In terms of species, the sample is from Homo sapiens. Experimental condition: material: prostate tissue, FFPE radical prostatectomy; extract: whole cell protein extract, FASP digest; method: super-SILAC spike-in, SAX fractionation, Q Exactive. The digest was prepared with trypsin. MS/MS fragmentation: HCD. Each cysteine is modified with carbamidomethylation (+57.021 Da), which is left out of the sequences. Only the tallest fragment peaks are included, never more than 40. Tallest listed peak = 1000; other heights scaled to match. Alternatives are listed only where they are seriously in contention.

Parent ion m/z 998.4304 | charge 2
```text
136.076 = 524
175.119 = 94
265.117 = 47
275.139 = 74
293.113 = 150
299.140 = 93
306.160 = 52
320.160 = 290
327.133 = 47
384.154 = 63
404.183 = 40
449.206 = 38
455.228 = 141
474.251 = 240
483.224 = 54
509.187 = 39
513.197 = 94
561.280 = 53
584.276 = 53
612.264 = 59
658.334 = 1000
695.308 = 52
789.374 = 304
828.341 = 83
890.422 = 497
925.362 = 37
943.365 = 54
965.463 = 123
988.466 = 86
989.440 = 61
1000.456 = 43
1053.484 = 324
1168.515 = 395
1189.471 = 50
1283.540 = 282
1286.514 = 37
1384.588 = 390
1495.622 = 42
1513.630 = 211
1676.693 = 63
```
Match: VGYYETDN[Deamidated]YTMPSPAMR
ID confidence: high, 99%
Lower-ranked matches: none in contention
PTMs: deamidation on N8
Chemical formula: C87H126N20O30S2
Calculated mass: 1994.8390 Da
Precursor error: +3.6 ppm
Explained intensity: 92%
Species: Homo sapiens
Stretches of unproven order: V1-Y3, P14-A15
Ion assignments: {"immonium Y": 136.08, "y1": 175.12, "int YT": 265.12, "int YE": 293.11, "int YY-CO": 299.14, "y2": 306.16, "b3": 320.16, "int YY": 327.13, "int GYY": 384.15, "a4": 455.23, "y4": 474.25, "b4": 483.22, "int YETD": 509.19, "int GYYE": 513.20, "y5": 561.28, "a5": 584.28, "b5": 612.26, "y6": 658.33, "b6-H2O": 695.31, "y7": 789.37, "b7": 828.34, "y8": 890.42, "b8-H2O": 925.36, "b8": 943.37, "y9": 1053.48, "y10": 1168.52, "b10-H2O": 1189.47, "y11": 1283.54, "y12": 1384.59, "y13-H2O": 1495.62, "y13": 1513.63, "y14": 1676.69}